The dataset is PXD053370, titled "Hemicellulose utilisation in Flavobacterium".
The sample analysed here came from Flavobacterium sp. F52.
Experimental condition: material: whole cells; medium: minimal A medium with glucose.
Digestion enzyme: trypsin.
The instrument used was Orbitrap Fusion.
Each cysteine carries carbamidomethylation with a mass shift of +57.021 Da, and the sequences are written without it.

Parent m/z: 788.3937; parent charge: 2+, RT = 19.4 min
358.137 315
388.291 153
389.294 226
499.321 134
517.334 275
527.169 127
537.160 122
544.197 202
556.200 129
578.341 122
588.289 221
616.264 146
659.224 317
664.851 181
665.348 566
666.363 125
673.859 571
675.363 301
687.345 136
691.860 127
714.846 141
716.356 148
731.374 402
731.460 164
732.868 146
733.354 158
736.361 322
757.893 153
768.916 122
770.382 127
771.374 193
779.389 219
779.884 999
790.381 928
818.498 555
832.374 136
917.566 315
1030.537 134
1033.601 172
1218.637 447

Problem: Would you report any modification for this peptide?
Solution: No.

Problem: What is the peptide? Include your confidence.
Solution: NDQGEDVSTLEIKK - very strong

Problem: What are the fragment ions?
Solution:
parent-NH3++: 779.884
y12++: 673.859
y12-NH3++: 665.348
y7: 818.498
y13++: 731.374
b6: 659.224
b3: 358.137
y8: 917.566
y4: 517.334
parent-H2O++: 779.389
b5: 544.197
y12-H2O++: 664.851
y6: 731.460
y3: 388.291
y4-H2O: 499.321
b5-NH3: 527.169

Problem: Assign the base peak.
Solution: m/z 779.884 corresponds to parent-NH3++, i.e. the whole peptide after loss of ammonia.